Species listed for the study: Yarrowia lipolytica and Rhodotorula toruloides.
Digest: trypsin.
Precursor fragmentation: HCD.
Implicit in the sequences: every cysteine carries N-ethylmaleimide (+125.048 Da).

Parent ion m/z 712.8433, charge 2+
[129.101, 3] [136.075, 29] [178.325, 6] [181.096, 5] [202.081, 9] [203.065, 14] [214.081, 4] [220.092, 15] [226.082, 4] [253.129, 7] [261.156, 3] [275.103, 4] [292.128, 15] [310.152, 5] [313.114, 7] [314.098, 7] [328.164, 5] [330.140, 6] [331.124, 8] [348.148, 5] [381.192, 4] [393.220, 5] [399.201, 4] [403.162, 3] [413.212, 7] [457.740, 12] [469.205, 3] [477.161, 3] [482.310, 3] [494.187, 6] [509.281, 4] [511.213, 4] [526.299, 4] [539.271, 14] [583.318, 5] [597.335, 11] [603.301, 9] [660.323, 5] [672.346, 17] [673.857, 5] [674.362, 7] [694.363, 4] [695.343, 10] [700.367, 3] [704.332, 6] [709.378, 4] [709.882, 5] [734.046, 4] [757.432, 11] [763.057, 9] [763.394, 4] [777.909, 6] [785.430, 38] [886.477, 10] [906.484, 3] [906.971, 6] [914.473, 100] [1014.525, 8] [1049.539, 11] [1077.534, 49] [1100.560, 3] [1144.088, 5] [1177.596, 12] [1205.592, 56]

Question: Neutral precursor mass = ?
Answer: 1423.672 Da, which is the difference m/z − 1.00728 multiplied by 2.

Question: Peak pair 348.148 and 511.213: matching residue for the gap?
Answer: Gap of 163.065 observed, consistent with residue mass 163.063 for tyrosine (Y).

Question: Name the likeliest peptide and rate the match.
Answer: RPPSAYIEYQNS (confidence 99%)

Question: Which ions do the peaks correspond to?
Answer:
b8 914.473
b10 1205.592
b9 1077.534
b7 785.430
imm Y 136.075
b6 672.346
int. YQ 292.128
y2 220.092
y2-NH3 203.065
b9²⁺ 539.271
b8²⁺ 457.740
a10 1177.596
a9 1049.539
a7 757.432
a8 886.477
b10²⁺ 603.301
y2-H2O 202.081
y3-NH3 331.124
y3-H2O 330.140
parent-NH3²⁺ 704.332
y4-NH3 494.187
b7²⁺ 393.220
b6-NH3²⁺ 328.164
y3 348.148
b11²⁺ 660.323
y4 511.213
b5 509.281

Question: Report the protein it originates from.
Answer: Hmg20b-like protein (Rt10032_c01g0308, A0A511K7G7, Rhodotorula toruloides), residues 112 to 123; number of other genes with the same peptide: 3.